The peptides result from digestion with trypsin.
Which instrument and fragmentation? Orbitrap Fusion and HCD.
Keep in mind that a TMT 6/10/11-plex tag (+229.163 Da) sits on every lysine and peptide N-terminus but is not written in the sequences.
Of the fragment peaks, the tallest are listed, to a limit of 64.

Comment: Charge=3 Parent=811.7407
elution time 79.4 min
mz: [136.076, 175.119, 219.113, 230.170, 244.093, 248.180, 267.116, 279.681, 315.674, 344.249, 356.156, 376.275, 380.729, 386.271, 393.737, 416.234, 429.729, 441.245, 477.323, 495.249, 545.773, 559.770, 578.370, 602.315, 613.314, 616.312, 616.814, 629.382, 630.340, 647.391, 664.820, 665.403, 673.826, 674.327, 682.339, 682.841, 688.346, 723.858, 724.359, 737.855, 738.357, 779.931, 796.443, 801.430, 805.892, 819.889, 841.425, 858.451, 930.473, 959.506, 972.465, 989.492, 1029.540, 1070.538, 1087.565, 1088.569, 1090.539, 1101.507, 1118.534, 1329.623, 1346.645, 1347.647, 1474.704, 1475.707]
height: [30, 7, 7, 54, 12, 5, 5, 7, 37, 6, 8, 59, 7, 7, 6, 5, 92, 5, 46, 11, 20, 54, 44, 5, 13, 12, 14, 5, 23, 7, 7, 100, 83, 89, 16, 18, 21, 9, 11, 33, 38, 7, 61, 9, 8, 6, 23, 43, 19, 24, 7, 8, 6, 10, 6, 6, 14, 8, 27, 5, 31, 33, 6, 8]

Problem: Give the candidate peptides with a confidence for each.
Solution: REDLDMELDQYMSTTK, almost certain, 99%

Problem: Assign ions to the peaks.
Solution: 136.076 imm Y, 230.170 tag ion, 244.093 int. DQ, 315.674 b3++, 376.275 y1, 386.271 b1, 429.729 b5++, 477.323 y2, 495.249 b6++, 559.770 b7++, 578.370 y3, 613.314 b3-NH3, 616.312 b8++, 616.814 b8++ isotope, 630.340 b3, 647.391 y4-H2O, 664.820 b9-H2O++, 665.403 y4, 673.826 b9++, 674.327 b9++ isotope, 737.855 b10++, 738.357 b10++ isotope, 796.443 y5, 841.425 b5-NH3, 858.451 b5, 959.506 y6, 972.465 b6-NH3, 989.492 b6, 1070.538 y7-NH3, 1087.565 y7, 1088.569 y7 isotope, 1090.539 a7, 1101.507 b7-NH3, 1118.534 b7, 1329.623 b9-NH3, 1346.645 b9, 1347.647 b9 isotope, 1474.704 b10, 1475.707 b10 isotope